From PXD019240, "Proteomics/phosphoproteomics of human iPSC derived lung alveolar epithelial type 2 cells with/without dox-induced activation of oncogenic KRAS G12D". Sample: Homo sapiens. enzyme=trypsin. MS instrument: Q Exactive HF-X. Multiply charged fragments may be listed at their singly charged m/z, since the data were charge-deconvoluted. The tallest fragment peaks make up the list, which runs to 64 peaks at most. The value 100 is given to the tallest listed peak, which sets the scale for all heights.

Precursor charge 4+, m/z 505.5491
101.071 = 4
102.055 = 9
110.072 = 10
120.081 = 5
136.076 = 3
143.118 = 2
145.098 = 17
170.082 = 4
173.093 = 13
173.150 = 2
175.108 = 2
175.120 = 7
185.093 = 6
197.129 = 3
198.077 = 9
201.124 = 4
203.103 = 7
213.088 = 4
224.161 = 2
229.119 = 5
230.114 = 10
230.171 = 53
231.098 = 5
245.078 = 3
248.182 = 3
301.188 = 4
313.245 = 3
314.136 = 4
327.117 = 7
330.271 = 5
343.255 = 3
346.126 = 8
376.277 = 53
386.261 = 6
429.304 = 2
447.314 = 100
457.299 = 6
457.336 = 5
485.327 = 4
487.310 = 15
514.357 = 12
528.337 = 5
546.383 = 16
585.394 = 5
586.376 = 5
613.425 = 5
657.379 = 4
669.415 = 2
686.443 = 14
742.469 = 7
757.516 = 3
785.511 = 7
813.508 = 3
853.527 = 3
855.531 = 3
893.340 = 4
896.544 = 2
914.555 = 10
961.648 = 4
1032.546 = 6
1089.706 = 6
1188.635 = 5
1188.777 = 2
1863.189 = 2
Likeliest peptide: TAGVK(tmt)VETTEDLVAK(tmt)
Match confidence: 99%
Mods: a TMT 6/10/11-plex tag on K5 and a TMT 6/10/11-plex tag on K15; Molecular formula: C83[13C]8H157N19[15N]2O29; Precursor error: +0.4 ppm; Share of listed intensity explained: 71%; Stretches of unproven order: T1-A2, V4-K5, T8-L12
What each peak is:
* 102.055 = imm E
* 145.098 = a2
* 173.093 = b2
* 175.108 = internal TT-CO
* 185.093 = internal TT-H2O
* 201.124 = internal VE-CO
* 203.103 = internal TT
* 213.088 = internal ET-H2O
* 224.161 = y2 2+
* 229.119 = internal VE
* 230.114 = b3
* 230.171 = tag ion
* 231.098 = internal ET
* 245.078 = internal ED
* 346.126 = internal TED
* 376.277 = y1
* 429.304 = y2-H2O
* 447.314 = y2
* 457.336 = internal VK(tmt)
* 514.357 = internal GVK(tmt)
* 546.383 = y3
* 585.394 = internal AGVK(tmt)
* 586.376 = internal K(tmt)VE
* 613.425 = internal GVK(tmt)V
* 669.415 = b5-NH3
* 686.443 = b5
* 757.516 = a6
* 785.511 = b6
* 896.544 = b7-H2O
* 914.555 = b7